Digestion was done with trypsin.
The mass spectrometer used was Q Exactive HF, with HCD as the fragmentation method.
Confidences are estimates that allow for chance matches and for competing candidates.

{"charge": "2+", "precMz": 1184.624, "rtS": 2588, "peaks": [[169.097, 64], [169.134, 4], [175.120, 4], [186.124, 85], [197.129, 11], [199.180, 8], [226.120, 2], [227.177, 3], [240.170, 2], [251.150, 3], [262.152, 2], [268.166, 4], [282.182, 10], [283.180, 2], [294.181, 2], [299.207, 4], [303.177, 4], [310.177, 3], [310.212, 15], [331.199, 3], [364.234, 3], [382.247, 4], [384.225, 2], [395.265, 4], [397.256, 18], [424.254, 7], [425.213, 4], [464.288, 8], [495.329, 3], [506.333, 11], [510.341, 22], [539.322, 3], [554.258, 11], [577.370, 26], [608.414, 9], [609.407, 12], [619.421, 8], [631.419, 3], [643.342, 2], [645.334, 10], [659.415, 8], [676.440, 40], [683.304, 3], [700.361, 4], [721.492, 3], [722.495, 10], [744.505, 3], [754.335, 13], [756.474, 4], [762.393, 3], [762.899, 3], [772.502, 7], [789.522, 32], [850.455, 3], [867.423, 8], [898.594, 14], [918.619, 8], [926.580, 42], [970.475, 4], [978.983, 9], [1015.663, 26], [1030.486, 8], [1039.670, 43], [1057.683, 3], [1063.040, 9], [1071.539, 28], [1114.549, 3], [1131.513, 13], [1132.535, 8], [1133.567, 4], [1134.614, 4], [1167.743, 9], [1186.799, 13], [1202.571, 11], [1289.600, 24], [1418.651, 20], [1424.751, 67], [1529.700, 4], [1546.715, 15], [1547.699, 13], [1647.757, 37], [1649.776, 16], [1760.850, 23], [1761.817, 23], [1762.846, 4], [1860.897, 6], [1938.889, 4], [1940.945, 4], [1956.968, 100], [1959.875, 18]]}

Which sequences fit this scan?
{"IIK[Carbamidomethyl]PVLTQESATYIAEEYSR": "highly likely"}

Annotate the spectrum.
{"y1": 175.120, "a2": 199.180, "b2": 227.177, "y2": 262.152, "internal PVL": 310.212, "internal K[Carbamidomethyl]PV": 382.247, "b3-NH3": 395.265, "y3": 425.213, "internal IK[Carbamidomethyl]PV": 495.329, "internal PVLTQ": 539.322, "y4": 554.258, "b5": 608.414, "y5": 683.304, "b6": 721.492, "y6": 754.335, "y7": 867.423, "y17-NH3++": 970.475, "y17++": 978.983, "y8": 1030.486, "y18-NH3++": 1063.040, "y18++": 1071.539, "y9": 1131.513, "y10": 1202.571, "y11": 1289.600, "y12": 1418.651, "y13-NH3": 1529.700, "y13": 1546.715, "y14": 1647.757, "y15": 1760.850, "y17": 1956.968}

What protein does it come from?
DNA replication licensing factor MCM3 (MCM3, P25205), residues 577 to 596.